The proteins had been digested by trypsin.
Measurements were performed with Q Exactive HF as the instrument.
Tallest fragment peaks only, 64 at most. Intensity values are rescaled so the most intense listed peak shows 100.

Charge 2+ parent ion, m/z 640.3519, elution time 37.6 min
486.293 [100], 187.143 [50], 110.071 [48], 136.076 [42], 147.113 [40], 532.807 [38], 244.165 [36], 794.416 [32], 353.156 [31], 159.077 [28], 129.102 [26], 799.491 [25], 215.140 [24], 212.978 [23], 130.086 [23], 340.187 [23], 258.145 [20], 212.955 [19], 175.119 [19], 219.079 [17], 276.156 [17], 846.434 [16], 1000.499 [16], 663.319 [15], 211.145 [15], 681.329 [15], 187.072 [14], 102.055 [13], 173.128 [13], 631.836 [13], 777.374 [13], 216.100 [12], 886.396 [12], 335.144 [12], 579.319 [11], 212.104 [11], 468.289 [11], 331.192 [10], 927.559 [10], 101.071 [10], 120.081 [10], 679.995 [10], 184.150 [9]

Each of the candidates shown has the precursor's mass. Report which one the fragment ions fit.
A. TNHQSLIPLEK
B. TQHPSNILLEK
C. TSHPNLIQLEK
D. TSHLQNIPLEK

TNHQSLIPLEK (A). Counting the matched b and y ions gives 10 for A, 2 for B, 2 for C and 5 for D.

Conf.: high
Fragment matches:
mz,ion
101.071,imm Q
102.055,imm E
110.071,imm H
129.102,y1-H2O
130.086,y1-NH3
147.113,y1
211.145,internal IP
216.100,b2
258.145,y2-H2O
276.156,y2
335.144,b3-H2O
340.187,internal PLE
353.156,b3
468.289,y4-H2O
486.293,y4
532.807,y9²⁺
631.836,precursor-NH3²⁺
663.319,b6-H2O
681.329,b6
794.416,b7
799.491,y7
927.559,y8